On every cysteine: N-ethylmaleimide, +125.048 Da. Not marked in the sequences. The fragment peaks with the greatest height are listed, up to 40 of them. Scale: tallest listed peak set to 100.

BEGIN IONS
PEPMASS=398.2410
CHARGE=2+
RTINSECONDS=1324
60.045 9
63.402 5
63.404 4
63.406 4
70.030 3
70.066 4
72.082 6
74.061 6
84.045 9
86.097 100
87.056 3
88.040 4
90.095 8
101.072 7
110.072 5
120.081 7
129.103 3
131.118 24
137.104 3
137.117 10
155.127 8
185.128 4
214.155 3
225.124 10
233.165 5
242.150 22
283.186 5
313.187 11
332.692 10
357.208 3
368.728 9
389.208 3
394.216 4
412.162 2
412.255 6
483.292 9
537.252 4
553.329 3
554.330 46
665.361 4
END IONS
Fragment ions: 185.128 -> y1; 412.255 -> y4; 554.330 -> y6; 242.150 -> b2; 313.187 -> b3; 483.292 -> b5; 665.361 -> y7-NH3; 225.124 -> b2-NH3; 214.155 -> a2; 72.082 -> imm. V; 84.045 -> imm. Q-NH3; 86.097 -> imm. L/I; 101.072 -> imm. Q
Possible peptides:
- LQAAVGAR(+10) (firm)
PTMs: a heavy SILAC label on R8 | Monoisotopic mass: 794.4638 Da | Error: +4.6 ppm | Matched intensity: 60% | Bond coverage: 5 of 7 | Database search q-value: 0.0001 | Organism: Drosophila melanogaster | Observed mass: 794.467 Da | Residues whose order the peaks leave open: L1-Q2, G6-A7

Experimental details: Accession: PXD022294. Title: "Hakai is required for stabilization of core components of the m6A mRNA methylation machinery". Taxonomy: Drosophila melanogaster. Sample conditions: strain: S2R+; material: cells; silac mix: Hakai knockdown (heavy) vs lacZ control knockdown (light), forward. The peptides come from proteins digested with trypsin. Instrument: Q Exactive Plus, HCD.